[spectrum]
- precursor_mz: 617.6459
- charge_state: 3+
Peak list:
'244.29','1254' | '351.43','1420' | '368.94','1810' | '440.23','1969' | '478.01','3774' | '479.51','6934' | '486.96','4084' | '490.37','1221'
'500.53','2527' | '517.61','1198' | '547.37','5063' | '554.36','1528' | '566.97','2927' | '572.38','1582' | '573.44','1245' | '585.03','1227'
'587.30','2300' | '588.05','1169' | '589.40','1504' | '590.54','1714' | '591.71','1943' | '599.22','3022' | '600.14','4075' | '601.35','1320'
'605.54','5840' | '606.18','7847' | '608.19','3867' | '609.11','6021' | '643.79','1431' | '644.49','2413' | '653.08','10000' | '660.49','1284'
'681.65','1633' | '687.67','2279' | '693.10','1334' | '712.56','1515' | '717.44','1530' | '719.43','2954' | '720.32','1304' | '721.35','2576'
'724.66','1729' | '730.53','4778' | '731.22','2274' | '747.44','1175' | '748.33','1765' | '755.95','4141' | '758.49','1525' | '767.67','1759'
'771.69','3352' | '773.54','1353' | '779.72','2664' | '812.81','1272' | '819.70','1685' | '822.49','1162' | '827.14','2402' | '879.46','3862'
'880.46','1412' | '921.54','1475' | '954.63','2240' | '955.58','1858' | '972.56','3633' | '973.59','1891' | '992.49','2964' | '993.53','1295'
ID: HGYLTFC[+57.0215]PTNLGTTLR (confidence 90%)
Explained intensity: 29%; Bond coverage: 7 of 15; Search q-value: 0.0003; Observed mass: 1849.916 Da; Order taken from the database: H1-Y3, L4-T5, P8-N10, T13-R16
Labelled peaks:
y4	490.37
y5 +G	547.37
y6 +L	660.49
y9 +PTN	972.56
y9^2	486.96
y10^2 +C[+57.0215]	566.97
y13^2 +LTF	747.44
b5	572.38
b6 +F	719.43
b7 +C[+57.0215]	879.46
b7^2	440.23
b11^2	653.08
b12^2 +G	681.65
b5-H2O	554.36
b6 iso1	720.32
b7 iso1	880.46
y9 iso1	973.59

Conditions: Biological source: Magallana gigas. The sample: material: gill mitochondria; extract: phosphoprotein-enriched mitochondrial proteins. Digestion enzyme: trypsin. Fragment masses are of low resolution, good to about 0.5 m/z.